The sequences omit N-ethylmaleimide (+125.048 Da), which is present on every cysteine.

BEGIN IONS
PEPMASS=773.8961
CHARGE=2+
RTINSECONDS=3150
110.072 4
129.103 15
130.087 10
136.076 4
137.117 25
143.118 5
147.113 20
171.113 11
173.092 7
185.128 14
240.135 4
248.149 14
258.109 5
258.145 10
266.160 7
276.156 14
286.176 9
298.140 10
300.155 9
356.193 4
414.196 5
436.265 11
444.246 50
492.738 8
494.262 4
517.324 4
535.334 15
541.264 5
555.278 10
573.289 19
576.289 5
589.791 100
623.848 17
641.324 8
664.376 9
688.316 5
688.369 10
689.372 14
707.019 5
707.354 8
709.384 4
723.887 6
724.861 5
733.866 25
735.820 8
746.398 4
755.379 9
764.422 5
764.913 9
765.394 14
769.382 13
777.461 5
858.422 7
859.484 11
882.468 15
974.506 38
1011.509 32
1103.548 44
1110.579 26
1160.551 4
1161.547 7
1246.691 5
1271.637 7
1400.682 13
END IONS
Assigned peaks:
147.113  y1
276.156  y2
444.246  y4
573.289  y5
688.316  y6
858.422  y8
576.289  b5
689.372  b6
746.398  b7
859.484  b8
974.506  b9
1103.548  b10
1271.637  b12
1400.682  b13
129.103  y1-H2O
130.087  y1-NH3
258.145  y2-H2O
555.278  y5-H2O
298.140  internal EPA
136.076  Imm-Y
Shortlist:
#1 RANAYIGIDEPAEK - secure
Modified residues: none | Formula: C67H107N19O23 | Calculated monoisotopic mass: 1545.7787 Da | Error: -0.7 ppm | Explained intensity: 37% | Bonds covered: 8 of 13 | Protein: Phenylalanine--tRNA ligase beta subunit (beta-PheRS, Q9VCA5) | Location: 313-326 | Measured neutral mass: 1545.778 Da

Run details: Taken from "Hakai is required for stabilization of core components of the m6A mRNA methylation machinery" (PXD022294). Species of origin: Drosophila melanogaster. The sample: strain: S2R+; material: cells; silac mix: Hakai knockdown (heavy) vs lacZ control knockdown (light), forward. Cleaved with trypsin. Recorded with HCD fragmentation (instrument: Q Exactive Plus).